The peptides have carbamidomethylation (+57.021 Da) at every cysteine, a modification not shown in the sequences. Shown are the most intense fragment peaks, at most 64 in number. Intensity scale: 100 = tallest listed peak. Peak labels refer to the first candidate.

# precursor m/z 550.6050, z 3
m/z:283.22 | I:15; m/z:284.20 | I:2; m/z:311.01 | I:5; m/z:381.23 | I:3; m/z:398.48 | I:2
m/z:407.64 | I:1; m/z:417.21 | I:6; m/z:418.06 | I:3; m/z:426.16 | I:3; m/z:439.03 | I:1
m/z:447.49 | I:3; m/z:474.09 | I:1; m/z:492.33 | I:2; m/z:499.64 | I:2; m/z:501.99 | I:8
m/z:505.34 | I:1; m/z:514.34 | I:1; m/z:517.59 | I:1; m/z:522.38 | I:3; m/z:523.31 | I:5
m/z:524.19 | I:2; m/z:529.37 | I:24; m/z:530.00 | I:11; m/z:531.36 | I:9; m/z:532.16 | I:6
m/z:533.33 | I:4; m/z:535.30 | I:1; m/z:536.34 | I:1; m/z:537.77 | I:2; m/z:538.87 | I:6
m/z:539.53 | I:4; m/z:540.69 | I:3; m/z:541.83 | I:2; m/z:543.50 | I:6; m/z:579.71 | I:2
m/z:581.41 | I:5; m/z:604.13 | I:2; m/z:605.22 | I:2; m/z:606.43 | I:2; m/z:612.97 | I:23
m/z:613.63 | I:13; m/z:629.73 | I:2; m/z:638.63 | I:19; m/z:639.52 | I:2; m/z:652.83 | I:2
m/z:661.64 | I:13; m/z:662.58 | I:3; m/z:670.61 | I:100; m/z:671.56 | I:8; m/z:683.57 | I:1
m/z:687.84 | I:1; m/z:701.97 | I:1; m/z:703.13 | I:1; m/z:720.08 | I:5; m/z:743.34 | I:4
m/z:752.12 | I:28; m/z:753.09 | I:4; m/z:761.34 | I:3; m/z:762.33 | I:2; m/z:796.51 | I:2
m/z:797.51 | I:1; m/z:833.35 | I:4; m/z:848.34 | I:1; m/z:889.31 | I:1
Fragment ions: y11 2+ (670.61), y12 2+ (752.12), y10 2+ (612.97), a2 (283.22), y11-H2O 2+ or y11-NH3 2+ (661.64), y9 2+ (531.36), b2 (311.01), b3 (426.16), y6 (761.34), y6 isotope (762.33)
Peptide call: FYDYGKDRIPM(+15.99)TK [0.99]
Modifications: oxidation on M11; Chemical formula: C75H112N18O22S; Calculated monoisotopic mass: 1648.7919 Da; Cleavages seen: 5 of 12; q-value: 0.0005; From protein: Macrophage metalloelastase (Mmp12, P34960); Location: 44-56; Taxon: Mus musculus; Order not fixed by the main ion series: G5-D7, R8-K13

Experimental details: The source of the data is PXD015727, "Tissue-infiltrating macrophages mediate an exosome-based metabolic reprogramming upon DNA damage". In terms of species, the sample is from Mus musculus. The peptides result from digestion with trypsin. The measurements were made on LTQ Orbitrap. Fragment masses are of low resolution, good to about 0.5 m/z.